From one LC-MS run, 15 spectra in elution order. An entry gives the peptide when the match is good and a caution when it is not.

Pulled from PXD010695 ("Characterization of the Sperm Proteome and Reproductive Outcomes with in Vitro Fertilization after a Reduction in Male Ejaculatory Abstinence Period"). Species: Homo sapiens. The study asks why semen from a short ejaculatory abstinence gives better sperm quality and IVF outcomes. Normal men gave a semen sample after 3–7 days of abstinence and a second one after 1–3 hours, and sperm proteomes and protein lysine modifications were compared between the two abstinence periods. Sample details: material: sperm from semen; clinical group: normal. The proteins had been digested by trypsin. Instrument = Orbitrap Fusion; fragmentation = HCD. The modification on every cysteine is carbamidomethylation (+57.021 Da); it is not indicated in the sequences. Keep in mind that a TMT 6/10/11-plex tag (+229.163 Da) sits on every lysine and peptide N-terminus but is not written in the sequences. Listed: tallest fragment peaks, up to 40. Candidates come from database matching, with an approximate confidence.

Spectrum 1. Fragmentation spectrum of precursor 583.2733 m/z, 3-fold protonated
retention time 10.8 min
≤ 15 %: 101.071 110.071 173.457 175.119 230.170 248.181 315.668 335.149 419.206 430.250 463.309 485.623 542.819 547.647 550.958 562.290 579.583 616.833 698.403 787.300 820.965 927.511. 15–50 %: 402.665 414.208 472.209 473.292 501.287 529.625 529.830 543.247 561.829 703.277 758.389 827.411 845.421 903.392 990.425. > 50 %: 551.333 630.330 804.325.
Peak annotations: y_1 = 175.119, y_2 = 335.149, y_3 = 472.209, y_4 = 543.247, y_5 = 703.277, y_6 = 804.325, y_6++ = 402.665, y_7 = 903.392, y_8 = 990.425, b_2 = 430.250, b_3 = 501.287, b_4 = 630.330, b_5 = 758.389, b_6 = 845.421, y_6-NH3 = 787.300, b_6-H2O = 827.411, a_3 = 473.292, imm. Q = 101.071, imm. H = 110.071, tag ion = 230.170
Likeliest peptide: AEAEQSVTCAHCR [99%]
Molecular formula: C66[13C]4H115N22[15N]O25S2
Theoretical neutral mass: 1746.7980 Da
Matched intensity: 63%

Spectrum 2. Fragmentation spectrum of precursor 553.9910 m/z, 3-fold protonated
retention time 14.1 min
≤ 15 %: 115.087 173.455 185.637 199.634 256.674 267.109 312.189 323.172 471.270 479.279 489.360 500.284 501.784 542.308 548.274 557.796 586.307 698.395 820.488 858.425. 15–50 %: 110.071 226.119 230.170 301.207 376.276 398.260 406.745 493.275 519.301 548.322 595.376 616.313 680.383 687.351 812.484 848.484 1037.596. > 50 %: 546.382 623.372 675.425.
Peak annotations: y_1 = 376.276, y_2 = 489.360, y_3 = 546.382, y_4 = 675.425, y_5 = 812.484, y_5++ = 406.745, y_7 = 1037.596, y_7++ = 519.301, y_10++ = 680.383, b_1 = 301.207, b_2 = 398.260, b_4 = 623.372, b_6 = 848.484, b_7++ = 493.275, b_8++ = 557.796, b_9++ = 586.307, a_4 = 595.376, a_6 = 820.488, int. PQ = 226.119, int. HE = 267.109, int. PPQ = 323.172, imm. H = 110.071, tag ion = 230.170
Likeliest peptide: APPQPQHEGLK [99%]
Molecular formula: C69[13C]8H124N18[15N]2O20
Theoretical neutral mass: 1658.9510 Da
Matched intensity: 78%

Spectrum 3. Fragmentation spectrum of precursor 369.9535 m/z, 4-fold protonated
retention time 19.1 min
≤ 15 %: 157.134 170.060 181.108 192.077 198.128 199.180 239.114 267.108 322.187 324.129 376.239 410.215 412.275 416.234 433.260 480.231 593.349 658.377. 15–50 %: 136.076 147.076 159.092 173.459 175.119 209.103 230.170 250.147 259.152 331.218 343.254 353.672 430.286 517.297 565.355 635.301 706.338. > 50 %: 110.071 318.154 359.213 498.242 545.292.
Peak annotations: y_1 = 175.119, y_4 = 498.242, y_5 = 635.301, y_5++ = 318.154, y_6 = 706.338, y_6++ = 353.672, y_7++ = 410.215, b_1 = 359.213, b_2 = 545.292, b_3 = 658.377, y_4-H2O = 480.231, a_1 = 331.218, a_2 = 517.297, int. AH-CO = 181.108, int. AH = 209.103, int. HE-CO = 239.114, int. HE = 267.108, int. LAH = 322.187, int. HEG = 324.129, imm. H = 110.071, imm. W = 159.092, tag ion = 230.170
Likeliest peptide: EWLLAHEGHR [99%]
Molecular formula: C64[13C]4H102N19[15N]O17
Theoretical neutral mass: 1475.7836 Da
Matched intensity: 71%

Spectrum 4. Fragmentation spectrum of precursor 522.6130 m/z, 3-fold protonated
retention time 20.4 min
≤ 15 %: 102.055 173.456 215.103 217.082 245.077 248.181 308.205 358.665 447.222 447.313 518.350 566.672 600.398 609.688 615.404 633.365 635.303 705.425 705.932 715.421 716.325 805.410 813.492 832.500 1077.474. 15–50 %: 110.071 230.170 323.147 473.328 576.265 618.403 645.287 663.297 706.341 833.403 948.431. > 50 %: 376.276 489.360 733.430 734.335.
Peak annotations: y_1 = 376.276, y_2 = 489.360, y_3 = 618.403, y_4 = 733.430, y_5 = 832.500, b_2 = 447.222, b_3 = 576.265, b_4 = 663.297, b_5 = 734.335, b_6 = 833.403, b_7 = 948.431, b_8 = 1077.474, y_3-H2O = 600.398, y_4-H2O = 715.421, b_4-H2O = 645.287, b_5-H2O = 716.325, a_4 = 635.303, a_5 = 706.341, a_6 = 805.410, int. VD = 215.103, int. ES = 217.082, int. DE = 245.077, imm. E = 102.055, tag ion = 230.170
Likeliest peptide: GCESAVDELK [99%]
Molecular formula: C60[13C]8H114N14[15N]2O23S
Theoretical neutral mass: 1564.8173 Da
Matched intensity: 79%

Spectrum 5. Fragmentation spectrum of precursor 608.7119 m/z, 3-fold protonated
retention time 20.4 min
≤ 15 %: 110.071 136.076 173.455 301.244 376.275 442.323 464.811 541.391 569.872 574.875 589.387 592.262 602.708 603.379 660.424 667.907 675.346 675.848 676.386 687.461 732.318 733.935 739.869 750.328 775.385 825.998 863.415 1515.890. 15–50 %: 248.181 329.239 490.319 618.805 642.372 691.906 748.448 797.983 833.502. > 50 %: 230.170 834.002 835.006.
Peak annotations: y_1 = 376.275, y_2 = 490.319, y_4 = 676.386, y_7++ = 642.372, y_8++ = 691.906, y_9++ = 748.448, b_1 = 329.239, b_2 = 442.323, b_3 = 541.391, b_6++ = 574.875, b_8++ = 667.907, a_1 = 301.244, p-H2O+++ = 602.708, imm. Y = 136.076, tag ion = 230.170
Likeliest peptide: VLVSYKGENK [99%]
Molecular formula: C75[13C]12H145N16[15N]3O22
Theoretical neutral mass: 1823.1125 Da
Matched intensity: 35%

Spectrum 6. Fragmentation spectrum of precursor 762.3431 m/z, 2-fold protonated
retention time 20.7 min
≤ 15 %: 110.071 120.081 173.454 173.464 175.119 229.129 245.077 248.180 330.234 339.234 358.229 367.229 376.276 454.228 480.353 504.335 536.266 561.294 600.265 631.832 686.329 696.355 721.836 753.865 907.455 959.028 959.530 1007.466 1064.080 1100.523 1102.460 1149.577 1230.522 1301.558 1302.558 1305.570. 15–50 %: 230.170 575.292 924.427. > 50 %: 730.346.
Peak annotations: y_1 = 175.119, y_4 = 600.265, b_1 = 358.229, b_6 = 924.427, y_4-CH4SO = 536.266, y_9-CH4SO = 1102.460, a_1 = 330.234, p-CH4SO++ = 730.346, imm. F = 120.081, tag ion = 230.170
Likeliest peptide: QSNSYDMFM(ox)R [45%] or QSNSYDM(ox)FMR [40%]
The fragments leave the site open.

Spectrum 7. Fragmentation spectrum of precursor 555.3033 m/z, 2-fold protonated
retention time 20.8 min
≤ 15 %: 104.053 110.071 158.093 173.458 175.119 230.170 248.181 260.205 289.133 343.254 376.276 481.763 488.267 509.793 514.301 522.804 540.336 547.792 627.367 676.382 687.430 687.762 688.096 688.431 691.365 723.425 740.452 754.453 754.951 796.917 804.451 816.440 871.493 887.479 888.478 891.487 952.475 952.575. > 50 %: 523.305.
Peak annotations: y_1 = 175.119, y_6 = 676.382, b_5 = 691.365, b_6 = 804.451, y_1-NH3 = 158.093, y_2-NH3 = 289.133, y_4-H2O = 488.267, b_4-CH4SO = 540.336, b_5-CH4SO = 627.367, b_6-CH4SO = 740.452, b_7-CH4SO = 871.493, p-CH4SO++ = 523.305, imm. M = 104.053, tag ion = 230.170
Likeliest peptide: GM(ox)GLSLMR [90%]
Molecular formula: C43[13C]4H85N12[15N]O13S2
Theoretical neutral mass: 1108.5936 Da
Matched intensity: 69%

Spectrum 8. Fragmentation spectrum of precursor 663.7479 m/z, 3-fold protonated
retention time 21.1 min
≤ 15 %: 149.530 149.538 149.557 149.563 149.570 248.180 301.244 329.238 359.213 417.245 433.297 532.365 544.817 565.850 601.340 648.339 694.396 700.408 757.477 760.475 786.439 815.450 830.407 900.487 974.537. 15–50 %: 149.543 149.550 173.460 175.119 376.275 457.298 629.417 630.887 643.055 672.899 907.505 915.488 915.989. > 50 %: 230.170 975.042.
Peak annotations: y_1 = 376.275, y_3 = 532.365, y_5 = 760.475, b_7++ = 565.850, b_9++ = 672.899, tag ion = 230.170
Likeliest peptide: TKGLQSGVDIGVK [90%]
Molecular formula: C80[13C]12H160N19[15N]3O25
Theoretical neutral mass: 1988.2239 Da
Matched intensity: 18%
Another precursor seems to contribute: ELEVAEGGKAELER, charge 3, m/z 663.37; its peaks: y_1 = 175.119, y_3 = 417.245, b_3 = 601.340, b_4 = 700.408, b_6 = 900.487

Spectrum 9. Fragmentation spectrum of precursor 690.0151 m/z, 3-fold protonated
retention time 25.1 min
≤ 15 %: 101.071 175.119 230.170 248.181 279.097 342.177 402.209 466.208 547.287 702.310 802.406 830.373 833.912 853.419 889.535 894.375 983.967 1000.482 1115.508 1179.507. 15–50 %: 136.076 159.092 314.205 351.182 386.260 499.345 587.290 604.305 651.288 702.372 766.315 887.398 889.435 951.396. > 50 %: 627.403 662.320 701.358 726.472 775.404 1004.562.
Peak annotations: y_1 = 175.119, y_4 = 466.208, y_6 = 651.288, y_7 = 766.315, y_8 = 894.375, y_9 = 951.396, y_11 = 1179.507, b_2 = 386.260, b_3 = 499.345, b_4 = 627.403, b_5 = 726.472, b_6 = 889.535, b_7 = 1004.562, y_4-CH4SO = 402.209, y_6-CH4SO = 587.290, y_8-CH4SO = 830.373, y_9-CH4SO = 887.398, y_10-CH4SO = 1000.482, y_11-CH4SO = 1115.508, int. YD = 279.097, imm. Q = 101.071, imm. Y = 136.076, tag ion = 230.170
Likeliest peptide: GVIQVYDLGQDGQGM(ox)SR [99%]
Molecular formula: C84[13C]4H143N24[15N]O30S
Theoretical neutral mass: 2067.0258 Da
Matched intensity: 58%

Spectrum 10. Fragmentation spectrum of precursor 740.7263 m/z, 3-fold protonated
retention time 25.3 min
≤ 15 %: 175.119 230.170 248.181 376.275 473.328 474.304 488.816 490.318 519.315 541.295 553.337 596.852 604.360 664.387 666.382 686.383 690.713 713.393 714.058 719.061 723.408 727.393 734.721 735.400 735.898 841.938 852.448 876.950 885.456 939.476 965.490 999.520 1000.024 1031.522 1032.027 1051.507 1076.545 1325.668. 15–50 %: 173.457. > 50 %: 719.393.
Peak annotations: y_1 = 175.119, y_4 = 474.304, b_4++ = 488.816, b_5++ = 553.337, b_6++ = 596.852, b_8++ = 735.898, y_6-CH4SO = 686.383, y_9-CH4SO = 1051.507, p-CH4SO+++ = 719.393, p-H2O+++ = 734.721, tag ion = 230.170
Likeliest peptide: FKLEESYDM(ox)ESVLR [90%]
Molecular formula: C93[13C]8H160N20[15N]2O31S
Theoretical neutral mass: 2219.1550 Da
Matched intensity: 53%
Another precursor seems to contribute: FAAFGESSSSGTEMNNK, charge 3, m/z 741.36; its peaks: y_1 = 376.275, y_2 = 490.318, b_3 = 519.315, y_3 = 604.360, b_4 = 666.382, b_5 = 723.408, y_4 = 735.400, b_6 = 852.448, b_7 = 939.476, y_6 = 965.490

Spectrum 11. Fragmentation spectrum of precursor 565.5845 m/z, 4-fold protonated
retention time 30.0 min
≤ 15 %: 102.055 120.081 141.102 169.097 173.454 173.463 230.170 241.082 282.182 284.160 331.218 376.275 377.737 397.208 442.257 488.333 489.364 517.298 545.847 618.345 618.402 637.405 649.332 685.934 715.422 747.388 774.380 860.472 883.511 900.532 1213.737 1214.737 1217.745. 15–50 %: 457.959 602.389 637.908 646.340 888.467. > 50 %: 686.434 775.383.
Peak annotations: y_1 = 376.275, y_2 = 489.364, y_3 = 618.402, y_4++ = 488.333, y_5++ = 545.847, y_6++ = 602.389, y_7++ = 637.908, y_8++ = 686.434, y_8+++ = 457.959, b_1 = 331.218, b_2 = 517.298, b_3 = 646.340, b_4 = 775.383, b_5 = 888.467, a_3 = 618.345, a_4 = 747.388, a_5 = 860.472, int. PA-CO = 141.102, int. PA = 169.097, int. IPA = 282.182, int. PALD = 397.208, int. LDKE = 715.422, int. PALDKE = 883.511, imm. E = 102.055, tag ion = 230.170
Likeliest peptide: TWEEIPALDKELK [99%]
Molecular formula: C96[13C]12H174N19[15N]3O29
Theoretical neutral mass: 2258.3131 Da
Matched intensity: 90%

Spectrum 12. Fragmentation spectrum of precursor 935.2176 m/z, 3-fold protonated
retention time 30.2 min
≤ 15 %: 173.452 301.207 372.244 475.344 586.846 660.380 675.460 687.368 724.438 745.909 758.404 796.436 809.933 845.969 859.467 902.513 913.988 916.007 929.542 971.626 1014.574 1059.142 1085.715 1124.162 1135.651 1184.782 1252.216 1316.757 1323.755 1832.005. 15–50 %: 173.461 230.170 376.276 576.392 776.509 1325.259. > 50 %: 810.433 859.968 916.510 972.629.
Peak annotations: y_1 = 376.276, y_2 = 475.344, y_3 = 576.392, y_4 = 675.460, y_5 = 776.509, y_7 = 972.629, y_8 = 1085.715, y_9 = 1184.782, y_16++ = 1059.142, y_19++ = 1252.216, b_1 = 301.207, b_2 = 372.244, b_4 = 687.368, b_5 = 758.404, b_7++ = 586.846, b_8++ = 660.380, b_10++ = 745.909, b_11++ = 810.433, b_12++ = 859.968, b_13 = 1832.005, b_13++ = 916.510, b_15++ = 1014.574, p-NH3+++ = 929.542, tag ion = 230.170
Likeliest peptide: AAWEAGKFGNEVIPVTVTVK [99%]
Molecular formula: C122[13C]12H214N27[15N]3O34
Theoretical neutral mass: 2802.6252 Da
Matched intensity: 77%

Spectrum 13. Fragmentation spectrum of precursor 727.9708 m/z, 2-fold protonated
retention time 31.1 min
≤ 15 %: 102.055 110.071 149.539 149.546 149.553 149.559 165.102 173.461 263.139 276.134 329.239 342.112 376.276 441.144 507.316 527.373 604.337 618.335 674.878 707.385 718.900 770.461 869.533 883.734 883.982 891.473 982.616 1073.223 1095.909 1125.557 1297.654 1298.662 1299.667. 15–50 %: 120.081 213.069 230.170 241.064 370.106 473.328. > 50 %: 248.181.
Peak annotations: y_1 = 376.276, y_2 = 473.328, b_3 = 527.373, b_5 = 770.461, b_6 = 869.533, b_7 = 982.616, tag ion = 230.170
Likeliest peptide: ALLQDVLPK [90%]
Molecular formula: C62[13C]8H121N13[15N]2O17
Theoretical neutral mass: 1453.9274 Da
Matched intensity: 17%

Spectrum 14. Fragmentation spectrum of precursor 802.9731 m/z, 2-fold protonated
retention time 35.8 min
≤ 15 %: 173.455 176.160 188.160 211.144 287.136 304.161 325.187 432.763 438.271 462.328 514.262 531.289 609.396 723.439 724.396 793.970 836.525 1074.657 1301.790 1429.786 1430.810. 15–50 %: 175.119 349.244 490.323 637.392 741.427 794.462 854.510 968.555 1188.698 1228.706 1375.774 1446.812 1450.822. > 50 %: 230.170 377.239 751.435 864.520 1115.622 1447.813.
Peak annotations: y_1 = 175.119, y_2 = 304.161, y_4 = 531.289, y_6 = 741.427, y_7 = 854.510, y_8 = 968.555, y_9 = 1115.622, y_10 = 1228.706, b_1 = 377.239, b_2 = 490.323, b_3 = 637.392, b_4 = 751.435, b_5 = 864.520, b_7 = 1074.657, b_8 = 1188.698, b_9 = 1301.790, y_2-NH3 = 287.136, y_4-NH3 = 514.262, y_6-NH3 = 724.396, a_1 = 349.244, a_2 = 462.328, a_3 = 609.396, a_4 = 723.439, a_5 = 836.525, p-H2O++ = 793.970, p-NH3++ = 794.462, int. LP = 211.144, int. NLP = 325.187, int. NLPL = 438.271, tag ion = 230.170
Likeliest peptide: FLFNLPLNIER [99%]
Molecular formula: C74[13C]4H122N17[15N]O18
Theoretical neutral mass: 1603.9289 Da
Matched intensity: 74%

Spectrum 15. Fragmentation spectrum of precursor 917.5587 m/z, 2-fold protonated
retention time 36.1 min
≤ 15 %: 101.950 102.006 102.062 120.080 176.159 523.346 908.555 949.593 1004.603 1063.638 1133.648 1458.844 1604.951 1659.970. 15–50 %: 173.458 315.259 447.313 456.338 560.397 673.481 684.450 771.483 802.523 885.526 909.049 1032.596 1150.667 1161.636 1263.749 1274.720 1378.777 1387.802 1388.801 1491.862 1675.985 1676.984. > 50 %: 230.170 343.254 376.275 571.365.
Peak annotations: y_1 = 376.275, y_2 = 447.313, y_3 = 560.397, y_4 = 673.481, y_5 = 802.523, y_6 = 949.593, y_7 = 1063.638, y_8 = 1150.667, y_9 = 1263.749, y_10 = 1378.777, y_11 = 1491.862, b_1 = 343.254, b_2 = 456.338, b_3 = 571.365, b_4 = 684.450, b_5 = 771.483, b_6 = 885.526, b_7 = 1032.596, b_8 = 1161.636, b_9 = 1274.720, b_10 = 1387.802, b_11 = 1458.844, y_8-NH3 = 1133.648, a_1 = 315.259, a_7 = 1004.603, p-H2O++ = 908.555, p-NH3++ = 909.049, imm. F = 120.080, tag ion = 230.170, b_10 iso1 = 1388.801
Likeliest peptide: ILDLSNFEILAK [99%]
Molecular formula: C80[13C]8H146N16[15N]2O23
Theoretical neutral mass: 1833.1017 Da
Matched intensity: 86%